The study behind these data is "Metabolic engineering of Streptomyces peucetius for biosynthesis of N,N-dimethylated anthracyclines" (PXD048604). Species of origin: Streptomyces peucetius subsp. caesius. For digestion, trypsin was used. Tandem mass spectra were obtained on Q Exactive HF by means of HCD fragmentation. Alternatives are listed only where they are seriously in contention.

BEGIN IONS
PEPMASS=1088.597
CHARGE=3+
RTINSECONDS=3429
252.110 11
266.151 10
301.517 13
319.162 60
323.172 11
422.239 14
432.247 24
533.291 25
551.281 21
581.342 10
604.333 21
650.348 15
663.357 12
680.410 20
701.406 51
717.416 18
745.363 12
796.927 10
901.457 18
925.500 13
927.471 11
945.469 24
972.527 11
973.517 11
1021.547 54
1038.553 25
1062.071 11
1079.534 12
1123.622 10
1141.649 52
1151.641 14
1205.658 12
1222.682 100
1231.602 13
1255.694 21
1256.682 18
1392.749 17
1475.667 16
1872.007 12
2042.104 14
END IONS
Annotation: 252.11 -> internal HN, 266.15 -> internal APP, 319.16 -> y3+, 323.17 -> internal PPAG, 422.24 -> internal PPAGV, 432.25 -> y4+, 533.29 -> y5+, 551.28 -> internal PPAGVE, 581.34 -> b6+, 604.33 -> y6+, 680.41 -> b7+, 717.42 -> y7+, 1021.55 -> y20++, 1038.55 -> b11+, 1062.07 -> b22++, 1141.65 -> y11+, 1151.64 -> b12+, 1205.66 -> b13-NH3+, 1222.68 -> b13+, 1255.69 -> y12+, 1392.75 -> y13+, 1872.01 -> b20+, 2042.10 -> y20+
Assignment: KQGPGLVTAADIAPPAGVEVHNPDLVLATLN(deam)GK, probability 80%
Precursor neutral mass: 3262.769 Da